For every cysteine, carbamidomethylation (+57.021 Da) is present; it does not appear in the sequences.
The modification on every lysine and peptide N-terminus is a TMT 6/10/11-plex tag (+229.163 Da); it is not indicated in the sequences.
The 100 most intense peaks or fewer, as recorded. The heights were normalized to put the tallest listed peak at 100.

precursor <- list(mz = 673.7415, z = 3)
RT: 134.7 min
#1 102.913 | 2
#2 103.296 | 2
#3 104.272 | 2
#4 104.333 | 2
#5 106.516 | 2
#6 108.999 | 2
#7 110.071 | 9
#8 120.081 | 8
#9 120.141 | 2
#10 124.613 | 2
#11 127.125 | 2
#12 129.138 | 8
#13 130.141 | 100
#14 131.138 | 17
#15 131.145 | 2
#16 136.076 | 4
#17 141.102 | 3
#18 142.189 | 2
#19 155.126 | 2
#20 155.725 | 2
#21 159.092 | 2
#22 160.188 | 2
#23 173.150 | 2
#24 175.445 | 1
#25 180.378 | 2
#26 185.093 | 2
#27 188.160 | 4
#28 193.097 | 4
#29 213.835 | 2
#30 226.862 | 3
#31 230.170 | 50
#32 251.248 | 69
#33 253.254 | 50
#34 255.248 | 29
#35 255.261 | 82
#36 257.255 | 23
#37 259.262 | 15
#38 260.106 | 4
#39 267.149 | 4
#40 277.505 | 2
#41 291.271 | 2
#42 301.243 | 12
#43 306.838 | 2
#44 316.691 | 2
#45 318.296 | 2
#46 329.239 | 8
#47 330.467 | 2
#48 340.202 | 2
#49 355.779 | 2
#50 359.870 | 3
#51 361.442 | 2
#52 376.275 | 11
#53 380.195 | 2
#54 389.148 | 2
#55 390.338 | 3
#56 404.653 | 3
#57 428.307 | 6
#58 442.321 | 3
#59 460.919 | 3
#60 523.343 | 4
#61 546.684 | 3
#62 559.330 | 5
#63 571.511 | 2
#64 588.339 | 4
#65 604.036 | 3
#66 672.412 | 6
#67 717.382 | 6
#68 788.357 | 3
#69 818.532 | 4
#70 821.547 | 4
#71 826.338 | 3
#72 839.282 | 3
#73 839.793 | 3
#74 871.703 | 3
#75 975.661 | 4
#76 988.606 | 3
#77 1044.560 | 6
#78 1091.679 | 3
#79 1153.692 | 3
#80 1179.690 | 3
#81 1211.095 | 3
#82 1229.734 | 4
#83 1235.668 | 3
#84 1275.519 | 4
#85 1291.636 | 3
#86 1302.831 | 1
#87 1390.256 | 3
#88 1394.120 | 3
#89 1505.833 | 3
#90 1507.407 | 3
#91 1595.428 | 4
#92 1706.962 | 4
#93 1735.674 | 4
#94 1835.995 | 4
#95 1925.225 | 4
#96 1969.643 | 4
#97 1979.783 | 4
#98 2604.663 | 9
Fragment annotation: reporter ion at 127.125, reporter ion at 129.138, reporter ion at 130.141, reporter ion at 131.138, reporter ion at 131.145, intact tag at 230.170, a1 at 301.243, b1 at 329.239, y1 at 376.275, b2 at 428.307, b3 at 588.339, b4 at 717.382, y4 at 975.661, b7 at 1044.560, y7 at 1302.831
Best candidate: VVCEVLDLEKK (confidence 90%)
Modifications: only the fixed ones
Formula: C82[13C]12H162N17[15N]3O25S
Calculated mass: 2018.2054 Da
Explained intensity: 32%
Protein match: Protein DEK (MGAL_10B037649, A0A8B6DCF7)
Position in protein: 245-255
Measured neutral mass: 2018.203 Da

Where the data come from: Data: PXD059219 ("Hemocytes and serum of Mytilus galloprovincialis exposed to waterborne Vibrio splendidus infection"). Sample from Mytilus galloprovincialis. Hemolymph pools centrifuged into hemocytes and serum; urea/thiourea/CHAPS lysis, acetone precipitation, TCEP/IAA, trypsin digestion; TMT-10plex labelling (5 control, 5 infected), high-pH reversed-phase fractionation into 8 fractions; nanoLC-MS/MS on LTQ-Orbitrap Elite. Sample conditions: run type: fraction series; material: hemocytes; tmt mix: 5 control and 5 Vibrio splendidus infected pools; fraction: high pH fraction 5. Protease for the digest: trypsin. Which instrument? LTQ Orbitrap Elite.